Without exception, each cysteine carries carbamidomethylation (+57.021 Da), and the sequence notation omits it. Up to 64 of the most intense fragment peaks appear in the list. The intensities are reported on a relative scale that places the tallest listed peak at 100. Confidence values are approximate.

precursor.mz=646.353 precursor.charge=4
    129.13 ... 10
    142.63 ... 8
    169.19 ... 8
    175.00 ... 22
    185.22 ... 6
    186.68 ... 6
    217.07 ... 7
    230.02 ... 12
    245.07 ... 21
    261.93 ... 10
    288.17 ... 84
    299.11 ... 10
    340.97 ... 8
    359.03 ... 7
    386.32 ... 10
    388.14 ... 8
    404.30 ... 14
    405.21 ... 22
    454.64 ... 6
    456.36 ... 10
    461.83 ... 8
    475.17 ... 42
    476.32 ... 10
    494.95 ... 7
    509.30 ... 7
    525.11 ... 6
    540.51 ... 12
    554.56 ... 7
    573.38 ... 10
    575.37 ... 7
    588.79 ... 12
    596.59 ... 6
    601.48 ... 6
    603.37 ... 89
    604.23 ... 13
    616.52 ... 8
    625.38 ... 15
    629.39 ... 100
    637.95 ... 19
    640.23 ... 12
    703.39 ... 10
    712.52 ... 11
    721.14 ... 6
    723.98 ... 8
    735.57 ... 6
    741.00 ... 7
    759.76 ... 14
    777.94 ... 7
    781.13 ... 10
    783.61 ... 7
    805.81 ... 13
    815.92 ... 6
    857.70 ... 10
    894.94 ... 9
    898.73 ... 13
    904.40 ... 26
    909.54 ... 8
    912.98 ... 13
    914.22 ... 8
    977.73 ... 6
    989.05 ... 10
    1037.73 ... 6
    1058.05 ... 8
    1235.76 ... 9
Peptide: LMVTKPIDGKPATAAN(deam)GGTIGIAAASR [very likely]
Share of listed intensity explained: 30%
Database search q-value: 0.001
Order not shown by the fragments: L1-M2, V3-K5, P6-I7, D8-A14, A15-T19, I20-I22
Identified fragments:
175.00	y1
217.07	a2
245.07	b2
261.93	y2
404.30	y4
475.17	y5
476.32	y5 iso1
573.38	b5
603.37	b19-18(3+) or b19-17(3+)
703.39	b14-18(2+) or b22(3+)
712.52	b14(2+)
783.61	b7
912.98	b19(2+)
989.05	b21-18(2+)

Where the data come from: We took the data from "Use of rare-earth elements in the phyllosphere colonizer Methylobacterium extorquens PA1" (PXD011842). The sample under study is from Methylorubrum extorquens PA1. Sample details: strain: PA1; material: bacterial cells. The proteins underwent trypsin digestion. Spectra were acquired by HCD fragmentation; the instrument was Orbitrap Fusion. Fragments were measured at unit resolution, so match them within 0.5 m/z.